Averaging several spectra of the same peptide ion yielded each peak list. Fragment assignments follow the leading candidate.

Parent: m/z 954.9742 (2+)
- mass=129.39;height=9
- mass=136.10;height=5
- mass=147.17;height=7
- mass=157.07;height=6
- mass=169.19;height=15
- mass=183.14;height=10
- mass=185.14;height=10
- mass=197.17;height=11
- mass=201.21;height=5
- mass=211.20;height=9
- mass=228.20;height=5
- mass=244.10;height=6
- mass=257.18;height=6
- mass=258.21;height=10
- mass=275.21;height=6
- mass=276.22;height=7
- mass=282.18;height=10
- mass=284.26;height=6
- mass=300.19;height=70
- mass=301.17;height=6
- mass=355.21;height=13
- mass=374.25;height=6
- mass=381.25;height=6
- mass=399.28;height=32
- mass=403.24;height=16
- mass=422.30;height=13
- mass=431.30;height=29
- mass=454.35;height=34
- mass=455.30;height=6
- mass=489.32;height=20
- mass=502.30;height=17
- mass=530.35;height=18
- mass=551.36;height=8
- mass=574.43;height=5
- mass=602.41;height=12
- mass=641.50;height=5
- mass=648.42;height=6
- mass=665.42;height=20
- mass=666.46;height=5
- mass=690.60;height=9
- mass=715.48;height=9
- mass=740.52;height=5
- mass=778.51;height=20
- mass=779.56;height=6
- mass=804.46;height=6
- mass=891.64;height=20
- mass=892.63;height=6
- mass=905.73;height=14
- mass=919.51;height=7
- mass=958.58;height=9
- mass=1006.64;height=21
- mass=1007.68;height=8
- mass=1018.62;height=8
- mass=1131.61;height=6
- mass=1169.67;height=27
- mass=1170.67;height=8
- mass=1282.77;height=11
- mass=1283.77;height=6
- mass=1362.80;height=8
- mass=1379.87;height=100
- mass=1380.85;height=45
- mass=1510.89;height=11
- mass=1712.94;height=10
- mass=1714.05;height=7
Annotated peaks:
y(1)	147.17
y(2)	275.21
y(3)	422.30
y(4)	551.36
y(5)	665.42
y(6)	778.51
y(7)	891.64
y(8)	1006.64
y(9)	1169.67
y(10)	1282.77
y(11)	1379.87
y(11)++	690.60
y(12)	1510.89
y(14)	1712.94
y(15)++	905.73
b(2)	197.17
b(3)	284.26
b(4)	399.28
b(5)	530.35
b(7)	740.52
b(9)	1018.62
b(10)	1131.61
y(2)-H2O	257.18
y(2)-NH3	258.21
y(5)-NH3	648.42
y(11)-NH3	1362.80
y(13)-H2O++	804.46
b(4)-H2O	381.25
a(2)	169.19
a(5)	502.30
imm(Y)	136.10
y(5) 13C	666.46
y(6) 13C	779.56
y(7) 13C	892.63
y(8) 13C	1007.68
y(9) 13C	1170.67
y(10) 13C	1283.77
y(11) 13C	1380.85
y(14) 13C	1714.05
Peptide: VPSDMPLYDILNEFQK (very strong)
Modified residues: none | Calculated monoisotopic mass: 1907.9339 Da | Backbone bonds with an ion: 15 of 15 | Order taken from the database: none

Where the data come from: The analysed material came from Zea mays. Tandem mass spectra were obtained by HCD. MS2 resolution: low (0.5 m/z tolerance).